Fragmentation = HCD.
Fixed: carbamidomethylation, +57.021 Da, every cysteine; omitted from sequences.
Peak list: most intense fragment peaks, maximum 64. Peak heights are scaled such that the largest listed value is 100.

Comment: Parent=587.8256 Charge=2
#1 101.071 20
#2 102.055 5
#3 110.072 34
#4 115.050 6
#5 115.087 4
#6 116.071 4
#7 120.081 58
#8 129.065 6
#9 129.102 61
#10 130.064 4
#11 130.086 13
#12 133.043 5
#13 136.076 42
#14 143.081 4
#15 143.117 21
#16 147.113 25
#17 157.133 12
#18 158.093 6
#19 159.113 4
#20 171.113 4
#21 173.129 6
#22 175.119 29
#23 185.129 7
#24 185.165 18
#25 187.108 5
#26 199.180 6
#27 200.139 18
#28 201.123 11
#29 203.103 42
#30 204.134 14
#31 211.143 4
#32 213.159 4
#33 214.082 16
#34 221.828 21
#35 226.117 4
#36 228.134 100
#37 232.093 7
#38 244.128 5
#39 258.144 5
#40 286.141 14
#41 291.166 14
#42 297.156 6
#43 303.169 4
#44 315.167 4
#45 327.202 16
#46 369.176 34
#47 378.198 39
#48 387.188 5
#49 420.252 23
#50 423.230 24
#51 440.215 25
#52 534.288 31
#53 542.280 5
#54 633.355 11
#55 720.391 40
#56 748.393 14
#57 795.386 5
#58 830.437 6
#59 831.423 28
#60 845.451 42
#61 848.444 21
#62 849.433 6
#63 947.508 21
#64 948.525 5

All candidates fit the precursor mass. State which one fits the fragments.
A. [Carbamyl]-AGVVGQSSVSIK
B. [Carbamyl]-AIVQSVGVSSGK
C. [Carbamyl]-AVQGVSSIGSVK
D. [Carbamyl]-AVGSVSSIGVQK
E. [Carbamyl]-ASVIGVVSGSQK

Option: B; peptide: [Carbamyl]-AIVQSVGVSSGK.

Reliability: 99%
Assigned peaks: 147.113 [y1 +K], 204.134 [y2 +G], 291.166 [y3 +S], 378.198 [y4 +S], 534.288 [y6 +GV], 633.355 [y7 +V], 720.391 [y8 +S], 848.444 [y9 +Q], 947.508 [y10 +V], 115.050 [b1 +[Carbamyl]-A], 228.134 [b2 +I], 327.202 [b3 +V], 129.102 [y1-H2O], 130.086 [y1-NH3], 187.108 [y2-NH3], 830.437 [y9-H2O], 831.423 [y9-NH3], 200.139 [a2], 214.082 [internal SSG-H2O], 226.117 [internal SVG-H2O], 232.093 [internal SSG], 244.128 [internal SVG], 297.156 [internal VQS-H2O], 315.167 [internal VQS], 101.071 [imm. Q]